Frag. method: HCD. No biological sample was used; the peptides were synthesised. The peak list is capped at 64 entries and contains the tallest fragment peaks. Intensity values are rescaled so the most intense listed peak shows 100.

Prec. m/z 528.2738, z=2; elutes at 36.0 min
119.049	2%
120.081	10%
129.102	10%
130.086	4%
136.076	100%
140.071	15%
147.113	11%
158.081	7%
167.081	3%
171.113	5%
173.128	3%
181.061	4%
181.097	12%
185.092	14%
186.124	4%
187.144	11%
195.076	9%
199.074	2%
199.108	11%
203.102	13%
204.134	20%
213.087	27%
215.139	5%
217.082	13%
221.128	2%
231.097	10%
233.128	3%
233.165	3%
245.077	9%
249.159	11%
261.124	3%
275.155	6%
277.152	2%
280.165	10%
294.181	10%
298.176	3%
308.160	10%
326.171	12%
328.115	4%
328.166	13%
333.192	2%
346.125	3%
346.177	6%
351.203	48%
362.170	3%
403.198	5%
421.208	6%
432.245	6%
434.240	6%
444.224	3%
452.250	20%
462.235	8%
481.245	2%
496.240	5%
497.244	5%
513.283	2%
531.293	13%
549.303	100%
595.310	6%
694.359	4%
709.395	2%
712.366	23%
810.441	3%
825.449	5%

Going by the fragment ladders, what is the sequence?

Precursor m/z = 528.2738, charge = 2+, neutral mass = 1054.533 Da.

y ladder as read from the C-terminus, with water plus a proton (19.018) as the base:
y1 147.113: +128.095 = K
y2 204.134: +57.021 = G
y3 351.203: +147.069 = F
y4 452.250: +101.047 = T
y5 549.303: +97.053 = P
y6 712.366: +163.063 = Y
y7 825.449: +113.083 = L/I
Going from the last y ion to the whole peptide (MH+): 230.09 = a mass that would fit E + T, or M + V

From these steps alone: [230.09]LYPTFGK. Mass does not tell L from I, so L stands for either.

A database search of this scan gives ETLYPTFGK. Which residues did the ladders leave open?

230.09 Da is ET, whose residues add up to 230.090.
The peptide's calculated mass is 1054.534 Da.

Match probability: 0.99
Assigned peaks:
147.113 → y1
204.134 → y2
351.203 → y3
452.250 → y4
549.303 → y5
275.155 → y5(2+)
712.366 → y6
825.449 → y7
231.097 → b2
129.102 → y1-H2O
130.086 → y1-NH3
186.124 → y2-H2O
333.192 → y3-H2O
434.240 → y4-H2O
531.293 → y5-H2O
694.359 → y6-H2O
213.087 → b2-H2O
326.171 → b3-H2O
203.102 → a2
171.113 → internal-PT-CO
181.097 → internal-PT-H2O
187.144 → internal-TL-CO
199.108 → internal-PT
215.139 → internal-TL
233.128 → internal-YP-CO
261.124 → internal-YP
328.166 → internal-PTF-H2O
346.177 → internal-PTF
362.170 → internal-YPT
403.198 → internal-PTFG
120.081 → immonium F
136.076 → immonium Y